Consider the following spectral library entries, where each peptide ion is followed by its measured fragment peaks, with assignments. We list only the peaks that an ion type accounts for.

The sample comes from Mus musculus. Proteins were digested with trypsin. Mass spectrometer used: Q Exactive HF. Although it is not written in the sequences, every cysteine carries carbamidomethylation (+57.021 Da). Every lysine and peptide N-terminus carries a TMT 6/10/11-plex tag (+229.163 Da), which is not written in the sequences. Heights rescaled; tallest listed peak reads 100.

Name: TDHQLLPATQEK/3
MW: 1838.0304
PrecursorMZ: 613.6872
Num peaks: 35
101.072 40 immonium Q
102.056 4 immonium E
110.072 25 immonium H
141.102 12 internal-PA-CO
169.097 13 internal-PA
214.156 10 internal-QL-CO
230.114 3 internal-TQ
230.170 54 cleaved tag
242.149 2 internal-QL
252.135 4 internal-PAT-H2O
270.144 6 internal-PAT
292.156 15 b3++
331.218 4 b1+
347.179 7 b4-H2O++
356.185 100 b4++
376.276 45 y1+
412.728 10 b5++
446.245 48 b2+
487.309 5 y2-H2O+
505.319 24 y2+
555.309 10 a3+
565.294 3 b3-H2O+
583.305 70 b3+
616.352 9 y3-NH3+
633.378 12 y3+
683.368 6 a4+
711.364 27 b4+
734.427 18 y4+
796.450 5 a5+
805.464 12 y5+
824.448 11 b5+
884.506 3 y6-H2O+
902.516 29 y6+
909.534 1 a6+
937.531 2 b6+
Certainty: 0.99

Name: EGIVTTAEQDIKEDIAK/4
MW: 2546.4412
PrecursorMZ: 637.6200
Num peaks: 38
101.072 5 immonium Q
102.056 8 immonium E
145.097 6 internal-TA-CO
173.092 8 internal-TA
183.113 4 internal-VT-H2O
201.087 7 internal-AE
201.124 5 internal-VT
230.171 52 cleaved tag
244.093 5 internal-QD
331.218 3 a1+
359.213 8 b1+
376.276 32 y1+
416.235 28 b2+
447.314 47 y2+
487.309 5 internal-KE
501.324 27 a3+
529.319 100 b3+
560.398 24 y3+
581.367 18 y6++
586.376 4 internal-DIK
600.393 8 a4+
602.335 12 internal-KED
628.388 50 b4+
675.425 11 y4+
695.423 17 y8++
715.420 12 internal-DIKE
729.436 17 b5+
750.940 7 y9-NH3++
759.453 9 y9++
786.457 8 y5-H2O+
804.467 9 y5+
812.474 18 b6-H2O+
814.968 4 y10-H2O++
823.974 9 y10++
859.493 4 y11++
883.511 4 b7-H2O+
901.521 7 b7+
1030.563 3 b8+
Certainty: 0.99

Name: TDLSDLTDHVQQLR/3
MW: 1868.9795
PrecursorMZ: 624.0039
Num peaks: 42
101.072 4 immonium Q
110.072 100 immonium H
158.093 9 y1-NH3+
175.119 25 y1+
201.124 23 internal-LS
209.140 11 internal-HV-CO
225.099 6 internal-DH-CO
228.135 6 internal-VQ
229.119 8 internal-DL
230.171 36 cleaved tag
237.135 7 internal-HV
253.094 13 internal-DH
257.125 4 internal-QQ
271.177 5 y2-NH3+
288.203 5 y2+
331.218 7 b1+
336.130 2 internal-TDH-H2O
352.162 2 internal-DHV
354.142 5 internal-TDH
356.193 6 internal-VQQ
390.728 6 y6++
416.263 7 y3+
446.246 55 b2+
493.251 2 internal-HVQQ
526.312 9 y4-H2O+
527.296 6 y4-NH3+
544.322 41 y4+
559.330 16 b3+
614.307 5 b9++
626.364 4 y5-NH3+
628.352 7 b4-H2O+
643.390 45 y5+
646.362 16 b4+
743.379 7 b5-H2O+
761.390 89 b5+
763.425 4 y6-NH3+
780.449 29 y6+
874.474 11 b6+
895.475 11 y7+
996.522 11 y8+
1072.536 4 b8-H2O+
1090.549 23 b8+
Certainty: 0.99

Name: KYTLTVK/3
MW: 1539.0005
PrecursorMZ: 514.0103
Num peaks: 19
136.076 7 immonium Y
230.171 100 cleaved tag
294.218 11 b1++
375.750 14 b2++
376.276 62 y1+
415.253 4 internal-TLTV
426.274 24 b3++
475.345 21 y2+
482.816 14 b4++
524.335 7 b5-H2O++
533.340 18 b5++
576.393 25 y3+
587.429 9 b1+
689.477 12 y4+
790.526 10 y5+
851.542 7 b3+
953.587 9 y6+
964.622 5 b4+
1065.675 5 b5+
Certainty: 0.99